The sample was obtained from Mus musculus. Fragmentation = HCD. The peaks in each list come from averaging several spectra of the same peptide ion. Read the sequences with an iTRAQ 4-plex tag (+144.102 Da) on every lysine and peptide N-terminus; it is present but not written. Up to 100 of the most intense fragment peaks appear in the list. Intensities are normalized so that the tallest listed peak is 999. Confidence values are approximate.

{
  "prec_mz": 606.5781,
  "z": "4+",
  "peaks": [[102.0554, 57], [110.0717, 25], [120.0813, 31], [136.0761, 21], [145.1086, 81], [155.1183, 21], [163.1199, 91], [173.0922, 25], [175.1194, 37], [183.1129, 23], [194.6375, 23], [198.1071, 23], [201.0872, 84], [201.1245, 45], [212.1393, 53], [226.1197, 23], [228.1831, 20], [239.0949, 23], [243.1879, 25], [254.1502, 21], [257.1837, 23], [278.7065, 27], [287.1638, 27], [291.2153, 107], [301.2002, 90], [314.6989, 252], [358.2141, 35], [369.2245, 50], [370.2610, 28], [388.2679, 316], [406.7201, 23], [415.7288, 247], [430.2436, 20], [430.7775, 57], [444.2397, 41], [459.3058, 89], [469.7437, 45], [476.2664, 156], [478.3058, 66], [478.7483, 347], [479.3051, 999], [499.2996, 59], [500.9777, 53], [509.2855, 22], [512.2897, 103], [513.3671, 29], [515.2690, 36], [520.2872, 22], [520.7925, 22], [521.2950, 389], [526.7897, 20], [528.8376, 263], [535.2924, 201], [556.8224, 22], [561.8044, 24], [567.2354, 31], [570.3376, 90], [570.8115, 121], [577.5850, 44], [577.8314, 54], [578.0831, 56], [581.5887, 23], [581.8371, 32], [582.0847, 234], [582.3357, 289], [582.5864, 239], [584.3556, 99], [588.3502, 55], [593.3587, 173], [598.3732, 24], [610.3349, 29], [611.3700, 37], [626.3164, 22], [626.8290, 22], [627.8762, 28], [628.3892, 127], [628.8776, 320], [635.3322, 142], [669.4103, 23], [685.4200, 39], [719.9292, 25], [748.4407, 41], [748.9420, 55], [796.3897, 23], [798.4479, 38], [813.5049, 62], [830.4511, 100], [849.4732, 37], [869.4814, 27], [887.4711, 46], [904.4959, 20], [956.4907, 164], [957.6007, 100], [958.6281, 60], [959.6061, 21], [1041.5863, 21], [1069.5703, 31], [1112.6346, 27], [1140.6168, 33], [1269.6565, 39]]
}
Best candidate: RLVDSDGS(+79.97)LAEVPKEAPK (very strong, 99%)
Mods: phosphorylation on S8 | Chemical formula: C94[13C]9H176N26[15N]3O35P | Theoretical neutral mass: 2422.2834 Da | Cleavages seen: 15 of 17 | Protein's organism: Mus musculus | Order taken from the database: R1-V3
Peak assignments:
imm. E	102.0554
cleaved tag	145.1086
internal-AE-CO	173.0922
y2(2+)	194.6375
internal-AE	201.0872
b3(2+)	257.1837
y1	291.2153
b4(2+)	314.6989
b5(2+)	358.2141
y2-H2O	370.2610
y2	388.2679
b6-H2O(2+)	406.7201
b6(2+)	415.7288
y5(2+)	430.7775
b7(2+)	444.2397
y3	459.3058
b8-H3PO4(2+)	478.7483
y6(2+)	479.3051
internal-PKE	499.2996
b3	513.3671
y7(2+)	528.8376
b9-H3PO4(2+)	535.2924
y4-H2O	570.3376
b10-H3PO4(2+)	570.8115
precursor-H3PO4(4+)	582.0847
precursor-H3PO4(4+) isotope	582.3357
precursor-H3PO4(4+) 2nd isotope	582.5864
y8-H2O(2+)	584.3556
y4	588.3502
y8(2+)	593.3587
internal-EVPK	598.3732
b4-NH3	611.3700
b4	628.3892
y9(2+)	628.8776
b11-H3PO4(2+)	635.3322
y10(2+)	685.4200
y11-H3PO4(2+)	719.9292
y12-H3PO4(2+)	748.4407
y12-H3PO4(2+) isotope	748.9420
b6	830.4511
y14-H3PO4(2+)	849.4732
b7	887.4711
b8-H3PO4	956.4907
y6	957.6007
b9-H3PO4	1069.5703
b10-H3PO4	1140.6168
b11-H3PO4	1269.6565